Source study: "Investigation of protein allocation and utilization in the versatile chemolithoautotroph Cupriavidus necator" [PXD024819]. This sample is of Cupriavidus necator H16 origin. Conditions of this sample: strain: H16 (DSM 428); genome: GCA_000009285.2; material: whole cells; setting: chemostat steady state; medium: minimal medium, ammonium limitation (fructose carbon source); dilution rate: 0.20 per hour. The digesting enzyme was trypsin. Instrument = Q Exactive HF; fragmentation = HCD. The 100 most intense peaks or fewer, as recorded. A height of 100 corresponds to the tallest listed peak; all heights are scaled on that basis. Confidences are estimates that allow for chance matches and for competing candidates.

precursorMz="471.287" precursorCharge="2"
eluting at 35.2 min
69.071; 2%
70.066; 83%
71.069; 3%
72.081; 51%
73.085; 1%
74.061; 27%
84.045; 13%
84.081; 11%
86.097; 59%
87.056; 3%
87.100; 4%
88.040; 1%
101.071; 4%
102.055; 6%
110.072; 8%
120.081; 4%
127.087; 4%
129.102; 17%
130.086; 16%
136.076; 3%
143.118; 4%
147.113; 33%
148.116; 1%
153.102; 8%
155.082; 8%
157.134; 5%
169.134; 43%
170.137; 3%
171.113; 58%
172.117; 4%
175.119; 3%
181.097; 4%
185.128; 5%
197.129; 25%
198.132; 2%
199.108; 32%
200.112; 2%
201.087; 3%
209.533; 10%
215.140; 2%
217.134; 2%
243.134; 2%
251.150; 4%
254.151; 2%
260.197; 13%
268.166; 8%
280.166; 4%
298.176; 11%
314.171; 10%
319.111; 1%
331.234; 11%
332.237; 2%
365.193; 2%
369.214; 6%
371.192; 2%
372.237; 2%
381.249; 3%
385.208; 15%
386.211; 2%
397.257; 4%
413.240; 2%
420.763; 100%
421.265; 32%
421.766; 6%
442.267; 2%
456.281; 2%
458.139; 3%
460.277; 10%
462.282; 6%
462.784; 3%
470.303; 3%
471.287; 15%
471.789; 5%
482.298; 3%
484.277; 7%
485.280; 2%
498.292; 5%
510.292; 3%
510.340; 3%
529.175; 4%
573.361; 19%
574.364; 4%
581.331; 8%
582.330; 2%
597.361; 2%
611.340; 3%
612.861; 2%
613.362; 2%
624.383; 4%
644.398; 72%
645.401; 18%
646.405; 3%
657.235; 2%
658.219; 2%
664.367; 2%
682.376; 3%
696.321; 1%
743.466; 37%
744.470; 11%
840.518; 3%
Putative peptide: TPVALEAIK - 0.99
Modifications: none | Chemical formula: C43H76N10O13 | Theoretical neutral mass: 940.5593 Da | Matched intensity: 89% | Cleavages seen: 8 of 8 | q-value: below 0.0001 | Species: Cupriavidus necator | Measured neutral mass: 940.559 Da | Order not fixed by the main ion series: none
Peak labels:
mz,ion
147.113,y1
260.197,y2
331.234,y3
460.277,y4
573.361,y5
644.398,y6
743.466,y7
372.237,y7^2+
840.518,y8
420.763,y8^2+
199.108,b2
298.176,b3
369.214,b4
482.298,b5
611.340,b6
682.376,b7
129.102,y1-H2O
130.086,y1-NH3
442.267,y4-H2O
181.097,b2-H2O
280.166,b3-H2O
664.367,b7-H2O
74.061,a1
171.113,a2
462.282,precursor-H2O^2+
471.287,precursor^2+
157.134,internal AL-CO
169.134,internal PV-CO
185.128,internal AL
197.129,internal PV
201.087,internal EA
215.140,internal LE-CO
243.134,internal LE
268.166,internal PVA
314.171,internal ALE
381.249,internal PVAL
385.208,internal ALEA
413.240,internal VALE
510.292,internal PVALE
581.331,internal PVALEA
70.066,imm(P)
72.081,imm(V)
84.045,imm(E-H2O)
84.081,imm(K-NH3)
86.097,imm(L/I)
102.055,imm(E)
71.069,imm(P) 13C
73.085,imm(V) 13C
87.100,imm(L/I) 13C
148.116,y1 13C
170.137,internal PV-CO 13C
172.117,a2 13C
198.132,internal PV 13C
200.112,b2 13C
332.237,y3 13C
386.211,internal ALEA 13C
421.265,y8^2+ 13C
421.766,y8^2+ 13C2
462.784,precursor-H2O^2+ 13C
471.789,precursor^2+ 13C
574.364,y5 13C
582.330,internal PVALEA 13C
645.401,y6 13C
646.405,y6 13C2
744.470,y7 13C